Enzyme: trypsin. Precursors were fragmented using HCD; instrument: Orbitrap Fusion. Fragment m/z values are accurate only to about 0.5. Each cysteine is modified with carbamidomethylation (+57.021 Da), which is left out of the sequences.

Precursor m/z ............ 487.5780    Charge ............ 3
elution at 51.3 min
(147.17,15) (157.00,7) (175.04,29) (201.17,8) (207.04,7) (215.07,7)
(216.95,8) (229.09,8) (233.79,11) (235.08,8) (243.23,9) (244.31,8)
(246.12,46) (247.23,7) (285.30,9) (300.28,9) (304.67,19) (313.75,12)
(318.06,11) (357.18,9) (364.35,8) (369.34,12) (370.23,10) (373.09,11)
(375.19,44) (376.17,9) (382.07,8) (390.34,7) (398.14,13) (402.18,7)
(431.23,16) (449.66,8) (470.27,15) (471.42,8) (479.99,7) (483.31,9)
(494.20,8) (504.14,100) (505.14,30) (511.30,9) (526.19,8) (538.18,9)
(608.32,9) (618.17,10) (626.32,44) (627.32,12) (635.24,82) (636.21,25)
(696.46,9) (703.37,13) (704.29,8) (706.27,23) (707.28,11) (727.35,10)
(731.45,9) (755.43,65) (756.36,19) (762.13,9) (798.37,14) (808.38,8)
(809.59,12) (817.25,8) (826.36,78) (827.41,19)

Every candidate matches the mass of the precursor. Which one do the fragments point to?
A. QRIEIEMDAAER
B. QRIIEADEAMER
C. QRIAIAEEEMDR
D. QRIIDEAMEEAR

Candidate D. Matched b and y ion counts: 4 for A, 8 for B, 5 for C and 15 for D.

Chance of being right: 99%
Ions assigned: 157.00 = y1-H2O | 175.04 = y1 | 229.09 = y2-NH3 | 246.12 = y2 | 313.75 = b5²⁺ | 318.06 = y5²⁺ | 357.18 = y3-H2O | 369.34 = b6-H2O²⁺ | 375.19 = y3 | 376.17 = y3 M+1 | 398.14 = b3 | 483.31 = a4 | 494.20 = b4-NH3 | 504.14 = y4 | 505.14 = y4 M+1 | 511.30 = b4 | 608.32 = b5-H2O or b10²⁺ | 618.17 = y5-NH3 | 626.32 = b5 | 627.32 = b5 M+1 | 635.24 = y5 | 636.21 = y5 M+1 | 706.27 = y6 | 707.28 = y6 M+1 | 755.43 = b6 | 756.36 = b6 M+1 | 808.38 = b7-H2O | 826.36 = b7 | 827.41 = b7 M+1